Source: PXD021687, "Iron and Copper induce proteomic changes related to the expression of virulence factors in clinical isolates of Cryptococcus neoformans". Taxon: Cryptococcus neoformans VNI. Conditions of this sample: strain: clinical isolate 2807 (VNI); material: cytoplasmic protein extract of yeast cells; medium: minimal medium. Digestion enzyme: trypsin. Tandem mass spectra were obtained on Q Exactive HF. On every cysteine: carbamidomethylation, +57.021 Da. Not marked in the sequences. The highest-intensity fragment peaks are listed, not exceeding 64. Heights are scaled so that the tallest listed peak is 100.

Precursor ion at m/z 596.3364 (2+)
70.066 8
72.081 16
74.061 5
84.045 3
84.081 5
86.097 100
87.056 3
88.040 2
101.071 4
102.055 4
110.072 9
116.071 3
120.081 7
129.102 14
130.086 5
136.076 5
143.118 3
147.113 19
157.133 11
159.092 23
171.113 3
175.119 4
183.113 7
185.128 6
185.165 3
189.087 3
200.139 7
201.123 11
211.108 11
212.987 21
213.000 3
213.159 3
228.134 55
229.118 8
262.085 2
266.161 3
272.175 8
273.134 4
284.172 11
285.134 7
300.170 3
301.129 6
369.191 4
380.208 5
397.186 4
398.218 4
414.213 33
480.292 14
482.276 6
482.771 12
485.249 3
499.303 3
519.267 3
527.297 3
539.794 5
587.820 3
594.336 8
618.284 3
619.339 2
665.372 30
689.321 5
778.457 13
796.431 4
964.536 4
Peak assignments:
- 147.113: y(1)
- 284.172: y(2)
- 480.292: y(4)
- 594.336: y(5)
- 665.372: y(6)
- 778.457: y(7)
- 964.536: y(8)
- 482.771: y(8)++
- 539.794: y(9)++
- 228.134: b(2)
- 414.213: b(3)
- 527.297: b(4)
- 129.102: y(1)-H2O
- 130.086: y(1)-NH3
- 266.161: y(2)-H2O
- 211.108: b(2)-NH3
- 397.186: b(3)-NH3
- 200.139: a(2)
- 499.303: a(4)
- 587.820: precursor-NH3++
- 157.133: IA-CO internal
- 185.128: IA internal
- 272.175: WI-CO internal
- 273.134: NW-CO internal
- 300.170: WI internal
- 301.129: NW internal
- 485.249: NWIA internal
- 70.066: imm. P
- 72.081: imm. V
- 84.081: imm. K-NH3
- 86.097: imm. L/I
- 87.056: imm. N
- 110.072: imm. H
- 159.092: imm. W
Best candidate: INWIANPVHK (firm)
PTMs: none | Formula: C56H86N16O13 | Explained intensity: 76% | Protein's organism: Cryptococcus neoformans | Observed mass: 1190.658 Da